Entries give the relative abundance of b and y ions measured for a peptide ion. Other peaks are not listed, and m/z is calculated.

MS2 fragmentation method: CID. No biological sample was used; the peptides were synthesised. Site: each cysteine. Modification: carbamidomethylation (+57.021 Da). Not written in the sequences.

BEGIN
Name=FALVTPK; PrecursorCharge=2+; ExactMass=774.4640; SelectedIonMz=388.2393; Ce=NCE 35
Product m/z;Relative;assignment
219.113;460;b2
244.166;30;y2
279.186;30;y5 2+
332.197;100;b3
345.213;110;y3
431.265;40;b4
444.282;220;y4
532.313;20;b5
557.366;999;y5
628.403;110;y6
629.366;30;b6
END

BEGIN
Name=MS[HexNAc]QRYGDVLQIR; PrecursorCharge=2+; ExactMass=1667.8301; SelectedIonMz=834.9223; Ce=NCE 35
Product m/z;Relative;assignment
288.203;10;y2
416.262;10;y3
529.346;30;y4
560.317;10;y9 2+
624.346;40;y10 2+
628.414;999;y5
706.319;30;b4
743.441;10;y6
769.402;20;y11 2+
800.462;60;y7
869.382;10;b5
963.526;110;y8
1041.431;929;b7
1140.499;10;b8
1253.583;20;b9
1381.642;30;b10
1494.726;80;b11
END

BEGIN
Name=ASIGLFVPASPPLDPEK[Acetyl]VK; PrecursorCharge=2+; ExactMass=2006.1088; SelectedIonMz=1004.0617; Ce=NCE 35
Product m/z;Relative;assignment
589.334;20;b6
642.382;150;y5
660.364;60;y12 2+
688.403;100;b7
709.898;10;y13 2+
757.409;30;y6
856.493;20;b9
868.485;20;y16 2+
925.027;60;y17 2+
943.525;140;b10
967.546;20;y8
1064.599;340;y9
1151.631;50;y10
1222.668;20;y11
1250.714;10;b13
1319.721;999;y12
1365.741;40;b14
1418.789;80;y13
1565.857;30;y14
END

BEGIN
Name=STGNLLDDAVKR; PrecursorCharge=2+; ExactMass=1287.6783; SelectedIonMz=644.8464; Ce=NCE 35
Product m/z;Relative;assignment
246.108;10;b3
303.214;80;y2
352.190;40;y6 2+
360.151;120;b4
402.282;70;y3
465.274;50;y8 2+
473.235;370;b5
522.296;150;y9 2+
550.807;899;y10 2+
557.791;20;b11 2+
586.320;80;b6
588.346;909;y5
601.330;110;y11 2+
701.346;280;b7
703.373;779;y6
816.373;999;b8
929.541;230;y8
986.479;70;b10
1043.584;40;y9
1100.606;80;y10
1114.574;30;b11
1201.654;30;y11
END

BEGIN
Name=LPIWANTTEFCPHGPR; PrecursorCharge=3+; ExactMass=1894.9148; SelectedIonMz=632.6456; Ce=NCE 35
Product m/z;Relative;assignment
211.144;70;b2
233.630;10;y4 2+
272.172;50;y2
282.156;40;y5 2+
324.228;40;b3
329.193;90;y3
362.171;20;y6 2+
435.706;90;y7 2+
466.252;40;y4
500.227;30;y8 2+
510.307;60;b4
550.751;50;y9 2+
563.305;380;y5
581.345;80;b5
601.275;60;y10 2+
658.296;230;y11 2+
693.815;490;y12 2+
695.388;40;b6
723.336;130;y6
784.372;80;b13 2+
786.854;999;y13 2+
796.435;30;b7
812.882;50;b14 2+
843.396;629;y14 2+
861.409;20;b15 2+
870.404;120;y7
891.923;140;y15 2+
897.483;10;b8
999.447;70;y8
1026.526;100;b9
1100.494;20;y9
1173.594;30;b10
1333.625;20;b11
END

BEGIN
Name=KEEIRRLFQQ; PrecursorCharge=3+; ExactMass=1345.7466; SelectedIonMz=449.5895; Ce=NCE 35
Product m/z;Relative;assignment
147.076;37;y1
387.187;111;b3
480.791;777;y7 2+
536.817;74;b8 2+
545.312;259;y8 2+
600.846;481;b9 2+
609.833;999;y9 2+
END

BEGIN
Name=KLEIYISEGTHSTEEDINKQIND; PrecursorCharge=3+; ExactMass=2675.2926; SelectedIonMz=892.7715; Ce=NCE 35
Product m/z;Relative;assignment
361.172;40;y3
366.188;10;y6 2+
371.229;70;b3
424.250;20;b7 2+
480.243;20;y8 2+
484.313;120;b4
488.771;30;b8 2+
489.230;60;y4
517.282;20;b9 2+
544.765;30;y9 2+
609.286;10;y10 2+
617.325;110;y5
636.335;80;b11 2+
647.376;150;b5
659.810;40;y11 2+
679.851;300;b12 2+
703.326;60;y12 2+
730.375;70;b13 2+
731.368;250;y6
760.460;999;b6
771.855;60;y13 2+
794.896;200;b14 2+
822.379;50;y14 2+
844.452;230;y7
847.492;240;b7
850.890;250;y15 2+
859.418;340;b15 2+
915.411;20;y16 2+
916.931;420;b16 2+
958.927;160;y17 2+
959.479;290;y8
973.473;559;b17 2+
976.535;150;b8
1015.469;140;y18 2+
1030.495;410;b18 2+
1033.556;30;b9
1088.522;200;y9
1094.542;280;b19 2+
1097.001;210;y19 2+
1134.604;40;b10
1153.543;150;y20 2+
1158.571;280;b20 2+
1215.113;759;b21 2+
1217.564;100;y10
1218.064;280;y21 2+
1271.663;60;b11
1274.606;380;y22 2+
1318.612;60;y11
1358.695;40;b12
1405.644;60;y12
1459.743;20;b13
1700.772;10;y15
END

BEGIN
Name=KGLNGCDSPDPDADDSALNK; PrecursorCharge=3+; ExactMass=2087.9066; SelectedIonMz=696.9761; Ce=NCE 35
Product m/z;Relative;assignment
261.156;20;y2
374.240;20;y3
417.204;40;y8 2+
445.277;20;y4
465.211;10;b9 2+
470.272;10;b5
522.724;70;b10 2+
523.243;999;y10 2+
532.309;50;y5
571.251;20;b11 2+
628.764;60;b12 2+
629.283;350;y12 2+
630.303;40;b6
647.336;60;y6
664.283;170;b13 2+
672.799;30;y13 2+
721.796;40;b14 2+
745.330;20;b7
762.363;120;y7
779.310;30;b15 2+
810.328;20;y15 2+
822.826;20;b16 2+
832.362;260;b8
833.400;190;y8
858.344;30;b17 2+
914.886;30;b18 2+
929.415;20;b9
948.427;40;y9
952.402;20;y18 2+
971.908;50;b19 2+
980.913;10;y19 2+
1044.442;370;b10
1045.480;390;y10
1160.507;40;y11
1257.559;20;y12
END

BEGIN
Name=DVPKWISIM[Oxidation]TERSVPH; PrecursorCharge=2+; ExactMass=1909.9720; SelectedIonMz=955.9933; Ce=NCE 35
Product m/z;Relative;assignment
439.230;20;y4
595.331;90;y5
626.330;70;b5
724.374;40;y6
736.372;70;y12 2+
736.882;30;b12 2+
739.414;90;b6
780.398;60;b13 2+
800.419;30;y13 2+
825.421;80;y7
826.446;40;b7
829.932;190;b14 2+
848.946;769;y14 2+
878.459;120;b15 2+
898.480;380;y15 2+
939.530;50;b8
972.457;90;y8
1085.541;50;y9
1086.565;30;b9
1172.573;260;y10
1187.613;20;b10
1285.657;150;y11
1316.656;30;b11
1471.736;120;y12
1472.757;90;b12
1559.789;10;b13
1599.831;20;y13
1658.857;999;b14
1755.910;20;b15
END

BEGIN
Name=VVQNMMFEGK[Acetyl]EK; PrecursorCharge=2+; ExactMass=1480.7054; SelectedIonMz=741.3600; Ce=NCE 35
Product m/z;Relative;assignment
276.155;70;y2
327.203;60;b3
390.200;20;y6 2+
441.246;90;b4
446.261;100;y3
455.721;30;y7 2+
503.282;519;y4
521.241;10;y8 2+
572.286;350;b5
578.262;20;y9 2+
603.786;20;b10 2+
632.325;360;y5
642.292;849;y10 2+
668.307;70;b11 2+
691.826;110;y11 2+
703.327;280;b6
779.393;639;y6
850.395;130;b7
910.434;999;y7
979.438;230;b8
1036.459;80;b9
1041.474;230;y8
1155.517;460;y9
1206.565;140;b10
1283.576;160;y10
1335.607;190;b11
END